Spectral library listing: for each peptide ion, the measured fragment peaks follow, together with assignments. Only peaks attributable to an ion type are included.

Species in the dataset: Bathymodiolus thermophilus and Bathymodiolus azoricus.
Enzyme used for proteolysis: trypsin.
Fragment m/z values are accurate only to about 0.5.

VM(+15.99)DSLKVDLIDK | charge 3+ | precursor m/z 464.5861
452.66 37 b8²⁺
488.42 16 y4
515.97 27 y9²⁺
562.33 6 b5
573.53 100 y10²⁺
603.43 19 y5
647.02 98 y11²⁺
702.52 9 y6
Confidence: confident, 99%